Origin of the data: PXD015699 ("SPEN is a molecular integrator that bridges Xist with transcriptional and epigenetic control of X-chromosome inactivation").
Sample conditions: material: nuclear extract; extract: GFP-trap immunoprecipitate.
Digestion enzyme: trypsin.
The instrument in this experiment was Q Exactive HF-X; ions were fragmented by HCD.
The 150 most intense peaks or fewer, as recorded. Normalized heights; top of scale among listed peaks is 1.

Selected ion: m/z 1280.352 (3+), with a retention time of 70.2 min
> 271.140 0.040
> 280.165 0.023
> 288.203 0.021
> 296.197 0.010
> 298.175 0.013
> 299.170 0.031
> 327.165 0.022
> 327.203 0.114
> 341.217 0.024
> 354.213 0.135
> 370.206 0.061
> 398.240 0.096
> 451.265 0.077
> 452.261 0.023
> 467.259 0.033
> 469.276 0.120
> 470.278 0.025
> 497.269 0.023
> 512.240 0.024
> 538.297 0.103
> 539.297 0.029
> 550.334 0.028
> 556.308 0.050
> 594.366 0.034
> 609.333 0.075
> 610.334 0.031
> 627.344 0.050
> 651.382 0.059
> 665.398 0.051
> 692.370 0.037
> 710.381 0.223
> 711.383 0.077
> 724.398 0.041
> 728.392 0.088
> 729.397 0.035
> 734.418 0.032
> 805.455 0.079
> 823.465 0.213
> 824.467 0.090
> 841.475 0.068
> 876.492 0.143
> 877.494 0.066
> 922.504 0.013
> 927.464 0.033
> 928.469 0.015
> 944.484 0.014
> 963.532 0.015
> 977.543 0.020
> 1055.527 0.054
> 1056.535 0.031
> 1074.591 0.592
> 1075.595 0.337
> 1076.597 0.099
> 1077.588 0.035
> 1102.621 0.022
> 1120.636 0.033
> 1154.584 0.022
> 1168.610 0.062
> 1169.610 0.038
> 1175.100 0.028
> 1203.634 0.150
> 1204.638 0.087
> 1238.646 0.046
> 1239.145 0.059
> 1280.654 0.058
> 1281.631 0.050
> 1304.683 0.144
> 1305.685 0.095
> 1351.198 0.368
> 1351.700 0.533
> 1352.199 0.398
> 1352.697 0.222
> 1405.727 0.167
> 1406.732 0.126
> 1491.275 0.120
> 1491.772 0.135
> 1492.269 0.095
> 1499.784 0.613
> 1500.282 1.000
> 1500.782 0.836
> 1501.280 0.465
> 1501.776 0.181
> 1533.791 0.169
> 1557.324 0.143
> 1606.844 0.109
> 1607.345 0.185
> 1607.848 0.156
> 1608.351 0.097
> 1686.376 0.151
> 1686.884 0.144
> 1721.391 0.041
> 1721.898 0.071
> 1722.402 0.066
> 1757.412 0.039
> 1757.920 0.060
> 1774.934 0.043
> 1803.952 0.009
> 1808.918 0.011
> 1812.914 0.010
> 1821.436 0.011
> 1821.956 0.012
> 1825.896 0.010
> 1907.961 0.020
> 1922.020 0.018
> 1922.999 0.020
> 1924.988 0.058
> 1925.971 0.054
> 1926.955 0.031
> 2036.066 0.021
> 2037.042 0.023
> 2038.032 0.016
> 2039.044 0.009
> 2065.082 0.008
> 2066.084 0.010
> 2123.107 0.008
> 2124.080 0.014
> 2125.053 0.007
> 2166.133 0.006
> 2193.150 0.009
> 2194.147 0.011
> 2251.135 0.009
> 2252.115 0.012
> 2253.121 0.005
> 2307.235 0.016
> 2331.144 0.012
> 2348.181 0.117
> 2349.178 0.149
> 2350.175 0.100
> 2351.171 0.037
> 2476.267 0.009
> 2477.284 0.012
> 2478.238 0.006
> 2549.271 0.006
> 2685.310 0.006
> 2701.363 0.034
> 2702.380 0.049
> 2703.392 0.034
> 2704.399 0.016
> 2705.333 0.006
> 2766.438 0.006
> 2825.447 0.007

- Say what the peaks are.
  288.203: y2 +IR, 451.265: y3 +Y, 550.334: y4 +V, 876.492: y7 +PTQ, 977.543: y8 +T, 1074.591: y9 +P, 1203.634: y10 +E, 1304.683: y11 +T, 1405.727: y12 +T, 1533.791: y13 +Q, 1774.934: y15 +QI, 2251.135: y19, 2348.181: y20 +P, 2476.267: y21 +K, 1238.646: y21++, 2701.363: y23 +PQ, 1351.198: y23++, 1499.784: y26++ +PTV, 1606.844: y28++ +TL, 1721.391: y31++ +ASA, 327.203: b3 +VVQ, 398.240: b4 +A, 469.276: b5 +A, 556.308: b6 +S, 627.344: b7 +A, 728.392: b8 +T, 841.475: b9 +L, 2193.150: b21, 2331.144: y20-NH3, 1491.275: y26-NH3++, 538.297: b6-H2O, 609.333: b7-H2O, 710.381: b8-H2O, 823.465: b9-H2O, 1120.636: b12-H2O, 1686.376: b32-NH3++, 271.140: QAA internal, 280.165: PTV-H2O internal, 298.175: PTV internal, 299.170: VQA internal, 327.165: PTQ internal, 354.213: PQK internal, 370.206: QIQ internal, 651.382: PTVPQK internal, 470.278: b5 M+1, 539.297: b6-H2O M+1, 610.334: b7-H2O M+1, 711.383: b8-H2O M+1, 729.397: b8 M+1, 824.467: b9-H2O M+1, 877.494: y7 M+1, 1075.595: y9 M+1, 1076.597: y9 M+2, 1204.638: y10 M+1, 1239.145: y21++ M+1, 1305.685: y11 M+1, 1351.700: y23++ M+1, 1352.199: y23++ M+2, 1352.697: y23++ M+3, 1406.732: y12 M+1, 1491.772: y26-NH3++ M+1, 1492.269: y26-NH3++ M+2, 1500.282: y26++ M+1, 1500.782: y26++ M+2, 1501.280: y26++ M+3, 1607.345: y28++ M+1, 1607.848: y28++ M+2, 1608.351: y28++ M+3, 1686.884: b32-NH3++ M+1, 1721.898: y31++ M+1, 1722.402: y31++ M+2, 2194.147: b21 M+1, 2349.178: y20 M+1, 2350.175: y20 M+2, 2351.171: y20 M+3, 2477.284: y21 M+1, 2702.380: y23 M+1, 2703.392: y23 M+2, 2704.399: y23 M+3

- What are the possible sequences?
  VVQAASATLPTVPQKPSQNFQIQTTEPTPTQVYIR, secure

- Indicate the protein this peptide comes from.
  Transcription factor Sp2 (Sp2, Q9D2H6), residues 322 to 356.

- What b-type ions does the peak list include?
  b3, b4, b5, b6, b7, b8, b9 and b21.

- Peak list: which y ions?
  y2, y3, y4, y7, y8, y9, y10, y11, y12, y13, y15, y19, y20, y21, y23, y26, y28 and y31.

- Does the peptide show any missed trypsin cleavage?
  The peptide contains none.